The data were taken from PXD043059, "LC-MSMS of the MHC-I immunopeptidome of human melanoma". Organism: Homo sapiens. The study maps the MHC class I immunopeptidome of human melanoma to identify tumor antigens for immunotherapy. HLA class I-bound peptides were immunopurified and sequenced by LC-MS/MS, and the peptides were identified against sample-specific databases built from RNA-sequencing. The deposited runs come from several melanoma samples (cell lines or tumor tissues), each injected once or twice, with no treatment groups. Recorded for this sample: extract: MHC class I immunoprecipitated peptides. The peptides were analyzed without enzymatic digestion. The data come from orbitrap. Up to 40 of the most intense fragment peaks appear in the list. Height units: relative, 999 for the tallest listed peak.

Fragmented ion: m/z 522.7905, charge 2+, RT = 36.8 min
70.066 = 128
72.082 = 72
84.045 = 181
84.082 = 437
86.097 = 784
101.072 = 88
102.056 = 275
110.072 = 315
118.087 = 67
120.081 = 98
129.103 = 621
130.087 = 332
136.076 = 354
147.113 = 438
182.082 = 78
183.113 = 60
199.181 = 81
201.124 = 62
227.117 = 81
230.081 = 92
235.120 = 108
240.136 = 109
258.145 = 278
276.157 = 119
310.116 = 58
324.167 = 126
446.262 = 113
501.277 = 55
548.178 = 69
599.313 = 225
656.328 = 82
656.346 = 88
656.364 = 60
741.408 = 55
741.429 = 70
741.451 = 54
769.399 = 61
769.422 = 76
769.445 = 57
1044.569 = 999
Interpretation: REVVDGLEK
ID confidence: confident
Elemental formula: C44H77N13O16 | Calculated mass: 1043.5611 Da | Mass error: +5.1 ppm | Share of listed intensity explained: 68% | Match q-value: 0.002 | Source protein: Catechol O-methyltransferase (COMT, P21964) | Protein positions: 251-259 | Species: Homo sapiens
Labelled peaks:
mz,ion
72.082,imm. V
84.045,imm. E-H2O
84.082,imm. K-NH3
86.097,imm. L/I
102.056,imm. E
129.103,y1-H2O
130.087,y1-NH3
147.113,y1
258.145,y2-H2O
276.157,y2
446.262,y4
599.313,b5
741.408,y7-H2O
741.429,a7
769.422,b7
1044.569,precursor